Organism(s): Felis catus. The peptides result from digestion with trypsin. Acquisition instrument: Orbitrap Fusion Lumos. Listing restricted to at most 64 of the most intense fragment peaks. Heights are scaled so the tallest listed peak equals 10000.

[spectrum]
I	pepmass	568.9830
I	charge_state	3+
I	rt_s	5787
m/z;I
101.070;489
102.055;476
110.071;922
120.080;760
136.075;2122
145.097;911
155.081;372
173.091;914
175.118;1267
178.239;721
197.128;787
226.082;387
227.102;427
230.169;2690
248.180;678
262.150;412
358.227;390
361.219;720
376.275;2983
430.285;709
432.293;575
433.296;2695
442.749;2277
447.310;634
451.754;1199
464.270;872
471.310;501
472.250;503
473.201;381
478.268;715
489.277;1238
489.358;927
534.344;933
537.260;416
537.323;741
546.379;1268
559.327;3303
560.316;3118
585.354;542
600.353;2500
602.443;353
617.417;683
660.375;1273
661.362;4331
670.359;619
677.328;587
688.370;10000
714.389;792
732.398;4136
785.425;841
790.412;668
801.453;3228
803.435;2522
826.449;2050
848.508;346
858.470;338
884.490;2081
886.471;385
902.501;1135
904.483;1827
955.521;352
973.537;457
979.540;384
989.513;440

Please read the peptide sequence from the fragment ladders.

For precursor m/z 568.9830 and charge 3+: neutral mass 1703.927 Da.

y series, read from the C-terminus, starting from water plus a proton (19.018):
y1 175.118: +156.100 = R
y2 262.150: +87.032 = S
y3 361.219: +99.069 = V
y4 489.277: +128.058 = Q
y5 560.316: +71.039 = A
y6 661.362: +101.046 = T
y7 732.398: +71.036 = A
y8 803.435: +71.037 = A
y9 904.483: +101.048 = T
Subtract the last y ion from the whole peptide (MH+): 800.45 = an unread stretch

Starting from a proton (1.007), the b series reads from the N-terminus:
b2 430.285: +429.278 = a gap that fits L/I + S, or T + V, after taking off the terminal +229.16 (order open)
b3 559.327: +129.042 = E
b4 688.370: +129.043 = E
b5 801.453: +113.083 = L/I
b6 902.501: +101.048 = T
b7 973.537: +71.036 = A

These singly charged ions give only part of the sequence: [429.278]EELTAATAQVSR. L is written for L/I.

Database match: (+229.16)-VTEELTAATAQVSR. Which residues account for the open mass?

429.278 = (+229.16)-VT (calculated 429.279)
Whole peptide: calculated 1703.926 Da, measured 1703.927.

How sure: high, 99%
Peak assignments:
mz,ion
688.370,b4+
661.362,y6+
732.398,y7+
559.327,b3+
801.453,b5+
560.316,y5+
230.169,intact tag
803.435,y8+
884.490,b6-H2O+
904.483,y9+
660.375,a4+
175.118,y1+
489.277,y4+
902.501,b6+
173.091,int TA
145.097,int TA-CO
785.425,y8-H2O+
714.389,y7-H2O+
361.219,y3+
430.285,b2+
670.359,b4-H2O+
472.250,y4-NH3+
101.070,imm(Q)
102.055,imm(E)
973.537,b7+
262.150,y2+
886.471,y9-H2O+
155.081,int TA-H2O
955.521,b7-H2O+
Further peaks fit a co-eluting peptide: (+229.16)-QLEPEYTALGK(+229.16)/3 at m/z 569.66, with y1+ 376.275, y2+ 433.296, b2+ 471.310, y3+ 546.379, b3+ 600.353, y4+ 617.417, b5+ 826.449, b6+ 989.513